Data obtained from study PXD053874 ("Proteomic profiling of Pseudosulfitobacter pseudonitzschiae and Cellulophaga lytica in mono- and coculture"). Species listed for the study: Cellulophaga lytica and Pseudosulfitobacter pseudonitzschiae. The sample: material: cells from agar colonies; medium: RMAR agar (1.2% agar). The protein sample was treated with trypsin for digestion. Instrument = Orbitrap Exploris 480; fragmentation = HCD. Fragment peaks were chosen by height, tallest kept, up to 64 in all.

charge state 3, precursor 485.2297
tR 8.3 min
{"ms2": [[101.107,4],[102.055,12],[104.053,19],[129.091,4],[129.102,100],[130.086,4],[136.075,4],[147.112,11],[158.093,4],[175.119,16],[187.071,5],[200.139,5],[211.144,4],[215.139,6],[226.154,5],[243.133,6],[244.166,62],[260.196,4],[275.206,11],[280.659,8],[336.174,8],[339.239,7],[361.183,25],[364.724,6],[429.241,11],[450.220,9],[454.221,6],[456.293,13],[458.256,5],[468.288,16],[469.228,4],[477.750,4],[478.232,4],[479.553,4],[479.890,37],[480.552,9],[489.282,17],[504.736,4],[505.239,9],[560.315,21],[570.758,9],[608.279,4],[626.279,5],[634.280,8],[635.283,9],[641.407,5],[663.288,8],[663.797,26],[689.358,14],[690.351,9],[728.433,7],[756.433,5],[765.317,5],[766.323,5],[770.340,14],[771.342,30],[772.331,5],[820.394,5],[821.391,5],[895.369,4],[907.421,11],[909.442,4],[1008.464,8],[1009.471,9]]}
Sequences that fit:
1. KGEMTSMEAKGER	99%
Mods: none; Chemical formula: C57H100N18O22S2; Theoretical neutral mass: 1452.6701 Da; Precursor error: -1.9 ppm; Intensity explained: 31%; Backbone bonds with an ion: 9 of 12; Protein's organism: Cellulophaga lytica; Order not fixed by the main ion series: G2-M4, G11-E12
Ion assignments:
101.107	a1
102.055	E immonium
104.053	M immonium
158.093	y1-NH3
175.119	y1
280.659	y5^2+
336.174	y6-H2O^2+
361.183	y3
454.221	y8^2+
479.553	prec-NH3^3+
489.282	y4
504.736	y9^2+
560.315	y5
626.279	y11-NH3^2+
634.280	b6
663.288	y12^2+
689.358	y6
765.317	b7
820.394	y7
821.391	y7 13C
907.421	y8
1008.464	y9
1009.471	y9 13C